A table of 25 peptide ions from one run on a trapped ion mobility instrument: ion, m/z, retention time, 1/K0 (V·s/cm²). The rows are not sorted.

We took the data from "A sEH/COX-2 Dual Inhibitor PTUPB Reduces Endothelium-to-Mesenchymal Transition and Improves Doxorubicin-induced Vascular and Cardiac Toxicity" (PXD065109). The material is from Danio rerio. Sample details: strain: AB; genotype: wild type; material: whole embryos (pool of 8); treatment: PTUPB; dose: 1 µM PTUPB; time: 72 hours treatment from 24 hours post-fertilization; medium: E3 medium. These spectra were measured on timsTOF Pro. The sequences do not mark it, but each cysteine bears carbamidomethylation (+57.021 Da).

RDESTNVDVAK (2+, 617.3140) RT 19.3 min; 1/K0 = 0.891
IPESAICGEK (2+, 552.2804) RT 25.1 min; 1/K0 = 0.817
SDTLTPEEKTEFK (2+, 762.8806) RT 27.3 min; 1/K0 = 1.012
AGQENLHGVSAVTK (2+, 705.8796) RT 23.9 min; 1/K0 = 0.966
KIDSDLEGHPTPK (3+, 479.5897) RT 22.6 min; 1/K0 = 0.766
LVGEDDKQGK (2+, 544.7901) RT 16.2 min; 1/K0 = 0.843
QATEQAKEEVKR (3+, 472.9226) RT 17.1 min; 1/K0 = 0.747
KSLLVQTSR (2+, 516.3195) RT 23.8 min; 1/K0 = 0.835
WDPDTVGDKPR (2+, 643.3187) RT 25.8 min; 1/K0 = 0.948
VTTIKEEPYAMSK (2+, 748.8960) RT 27.6 min; 1/K0 = 1.003
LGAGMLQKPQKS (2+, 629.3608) RT 25.9 min; 1/K0 = 0.919
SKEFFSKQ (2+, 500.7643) RT 22.9 min; 1/K0 = 0.795
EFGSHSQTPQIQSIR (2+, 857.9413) RT 62.6 min; 1/K0 = 1.063
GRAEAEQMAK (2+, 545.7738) RT 16.5 min; 1/K0 = 0.860
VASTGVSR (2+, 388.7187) RT 15.9 min; 1/K0 = 0.708
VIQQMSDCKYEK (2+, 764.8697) RT 23.0 min; 1/K0 = 1.022
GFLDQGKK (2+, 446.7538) RT 23.3 min; 1/K0 = 0.769
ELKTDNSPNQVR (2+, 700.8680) RT 19.8 min; 1/K0 = 0.934
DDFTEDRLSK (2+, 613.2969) RT 25.5 min; 1/K0 = 0.880
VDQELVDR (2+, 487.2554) RT 23.7 min; 1/K0 = 0.804
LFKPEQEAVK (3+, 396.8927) RT 25.8 min; 1/K0 = 0.734
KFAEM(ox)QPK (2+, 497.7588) RT 18.0 min; 1/K0 = 0.822
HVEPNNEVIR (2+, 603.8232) RT 22.5 min; 1/K0 = 0.882
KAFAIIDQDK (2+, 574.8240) RT 30.1 min; 1/K0 = 0.876
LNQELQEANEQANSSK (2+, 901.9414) RT 24.4 min; 1/K0 = 1.049